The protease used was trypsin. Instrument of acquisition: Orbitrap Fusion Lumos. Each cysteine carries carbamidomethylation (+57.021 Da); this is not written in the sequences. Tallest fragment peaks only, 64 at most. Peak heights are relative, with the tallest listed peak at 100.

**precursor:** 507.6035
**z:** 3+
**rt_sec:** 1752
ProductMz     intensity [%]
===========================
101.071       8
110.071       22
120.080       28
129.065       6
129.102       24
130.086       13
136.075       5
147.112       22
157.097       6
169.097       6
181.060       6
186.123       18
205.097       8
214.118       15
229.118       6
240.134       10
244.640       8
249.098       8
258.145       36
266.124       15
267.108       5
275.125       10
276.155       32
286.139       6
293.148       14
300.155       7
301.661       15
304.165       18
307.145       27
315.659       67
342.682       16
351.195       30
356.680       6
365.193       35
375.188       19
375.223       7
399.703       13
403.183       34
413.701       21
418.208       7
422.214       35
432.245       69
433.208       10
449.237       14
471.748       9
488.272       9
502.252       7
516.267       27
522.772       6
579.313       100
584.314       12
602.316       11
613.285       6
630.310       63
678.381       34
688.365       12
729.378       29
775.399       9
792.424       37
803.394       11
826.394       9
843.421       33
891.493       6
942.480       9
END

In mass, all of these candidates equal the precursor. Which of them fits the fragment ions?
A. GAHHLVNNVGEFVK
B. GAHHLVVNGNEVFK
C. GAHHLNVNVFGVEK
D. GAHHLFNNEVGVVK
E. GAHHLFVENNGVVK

Option: C; peptide: GAHHLNVNVFGVEK.

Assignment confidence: confident, 99%
Peak annotations: 579.31 is y5 | 432.25 is y4 | 315.66 is b6^2 | 630.31 is b6 | 792.42 is y7 | 258.15 is y2-H2O | 422.21 is b8^2 | 365.19 is b7^2 | 678.38 is y6 | 403.18 is b4 | 843.42 is b8 | 276.16 is y2 | 729.38 is b7 | 120.08 is imm. F | 516.27 is b5 | 307.15 is b6-NH3^2 | 129.10 is y1-H2O | 110.07 is imm. H | 147.11 is y1 | 413.70 is b8-NH3^2 | 375.19 is a4 | 186.12 is int(NV-CO) | 304.17 is int(VFG) | 214.12 is int(NV) | 266.12 is b3 | 130.09 is y1-NH3 | 688.37 is y12-NH3^2 | 602.32 is a6 | 433.21 is int(FGVE) | 275.13 is int(HH) | 826.39 is b8-NH3 | 471.75 is b9^2 | 775.40 is y7-NH3 | 488.27 is a5 | 942.48 is b9 | 205.10 is int(FG) | 101.07 is a2 | 502.25 is int(HHLN) | 375.22 is y3 | 418.21 is int(NVFG) | 613.29 is b6-NH3 | 157.10 is int(GV) | 356.68 is b7-NH3^2 | 129.07 is b2 | 891.49 is y8 | 286.14 is int(GVE) | 229.12 is int(VE)